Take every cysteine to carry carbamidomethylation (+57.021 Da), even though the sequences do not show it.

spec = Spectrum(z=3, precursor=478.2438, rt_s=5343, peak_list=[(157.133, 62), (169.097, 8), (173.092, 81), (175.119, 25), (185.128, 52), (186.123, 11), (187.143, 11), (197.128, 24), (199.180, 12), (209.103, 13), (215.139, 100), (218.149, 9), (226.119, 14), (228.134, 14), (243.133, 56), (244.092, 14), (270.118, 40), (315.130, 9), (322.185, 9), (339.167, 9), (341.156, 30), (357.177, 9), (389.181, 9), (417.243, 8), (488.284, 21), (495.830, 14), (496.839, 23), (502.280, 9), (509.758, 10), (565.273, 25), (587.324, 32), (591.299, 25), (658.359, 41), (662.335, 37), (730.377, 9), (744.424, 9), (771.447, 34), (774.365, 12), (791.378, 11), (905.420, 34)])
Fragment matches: 173.092 [b2] | 270.118 [y2] | 315.130 [NEA internal] | 322.185 [ALH internal] | 339.167 [ELN-H2O internal] | 341.156 [y3] | 357.177 [ELN internal] | 509.758 [y9++] | 565.273 [y10-H2O++] | 591.299 [y5] | 662.335 [y6] | 791.378 [y7] | 905.420 [y8]
Hits:
  TAIELNEALHAHN (99%)
Theoretical neutral mass: 1431.7106 Da | Error: -0.7 ppm | Cleavages seen: 8 of 12 | Source protein: 2,3,4,5-tetrahydropyridine-2,6-dicarboxylate N-succinyltransferase (dapD, G3XD76) | Location: 332-344 | Measured neutral mass: 1431.710 Da | Order not fixed by the main ion series: T1-A2, I3-E4, L9-H10, H12-N13

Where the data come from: Taxonomy: Pseudomonas aeruginosa PAO1. Recorded for this sample: material: cells; medium: M9 minimal medium; time: 16 h (mid-log phase). Protease used: trypsin. These spectra were measured on Q Exactive.